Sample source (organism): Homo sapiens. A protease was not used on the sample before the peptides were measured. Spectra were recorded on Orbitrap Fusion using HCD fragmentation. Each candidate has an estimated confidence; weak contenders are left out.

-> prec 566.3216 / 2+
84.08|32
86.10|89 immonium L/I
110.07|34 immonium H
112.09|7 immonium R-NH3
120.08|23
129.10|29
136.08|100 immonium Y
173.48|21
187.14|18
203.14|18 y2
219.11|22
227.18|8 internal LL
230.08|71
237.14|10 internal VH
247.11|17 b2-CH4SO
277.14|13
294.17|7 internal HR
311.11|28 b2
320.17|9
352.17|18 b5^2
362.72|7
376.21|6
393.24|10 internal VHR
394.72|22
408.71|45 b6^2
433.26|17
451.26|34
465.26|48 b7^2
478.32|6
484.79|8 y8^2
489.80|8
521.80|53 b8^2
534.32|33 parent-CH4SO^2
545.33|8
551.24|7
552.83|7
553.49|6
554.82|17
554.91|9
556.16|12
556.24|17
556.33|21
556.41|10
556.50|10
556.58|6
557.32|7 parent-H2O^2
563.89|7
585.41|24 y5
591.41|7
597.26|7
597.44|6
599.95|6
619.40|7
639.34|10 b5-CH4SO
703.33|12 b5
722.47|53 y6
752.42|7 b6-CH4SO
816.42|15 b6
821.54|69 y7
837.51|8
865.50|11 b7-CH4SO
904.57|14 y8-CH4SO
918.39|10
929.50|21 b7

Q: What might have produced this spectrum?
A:
1) YM(+15.99)VHRLLLA 0.99

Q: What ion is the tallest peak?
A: m/z 136.08: immonium Y, the immonium ion of tyrosine.

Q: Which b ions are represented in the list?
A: b2, b5, b6, b7 and b8.

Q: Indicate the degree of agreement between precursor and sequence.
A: From the calculated m/z, 566.3208, an error of +1.4 ppm follows.